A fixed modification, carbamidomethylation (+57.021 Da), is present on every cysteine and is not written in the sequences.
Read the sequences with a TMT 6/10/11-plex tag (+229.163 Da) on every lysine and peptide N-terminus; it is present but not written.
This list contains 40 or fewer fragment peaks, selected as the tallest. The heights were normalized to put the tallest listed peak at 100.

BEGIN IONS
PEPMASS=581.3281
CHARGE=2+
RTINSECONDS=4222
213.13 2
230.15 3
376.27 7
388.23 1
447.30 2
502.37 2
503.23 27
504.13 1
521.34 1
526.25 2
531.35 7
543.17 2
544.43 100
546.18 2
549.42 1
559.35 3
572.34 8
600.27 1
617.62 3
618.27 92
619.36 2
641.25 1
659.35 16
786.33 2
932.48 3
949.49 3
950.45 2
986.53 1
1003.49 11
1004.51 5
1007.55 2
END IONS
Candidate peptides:
1) GTDDPAK - 99%
Modifications: only the fixed ones | Calculated mass: 1160.6443 Da | Share of listed intensity explained: 83% | Backbone bonds with an ion: 5 of 6 | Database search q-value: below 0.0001 | Precursor neutral mass: 1160.642 Da | Order not fixed by the main ion series: G1-T2
Peak assignments:
ion	m/z
y1	376.27
y2	447.30
y3	544.43
y4	659.35
b2	388.23
b3	503.23
b4	618.27
b6	786.33
b4-H2O	600.27
prec-H2O^2+	572.34
b3 13C	504.13
b4 13C	619.36

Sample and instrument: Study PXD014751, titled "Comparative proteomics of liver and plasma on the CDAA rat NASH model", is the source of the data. Organism of origin: Rattus norvegicus. Sample conditions: strain: Han Wistar (RjHan:WI); time: 12 weeks on diet; diet: CDAA and CSAA animals mixed in one TMT plex. Digestion protease: trypsin. For these measurements the instrument was Orbitrap Fusion Lumos and fragmentation was done by CID. Fragments were measured at unit resolution, so match them within 0.5 m/z.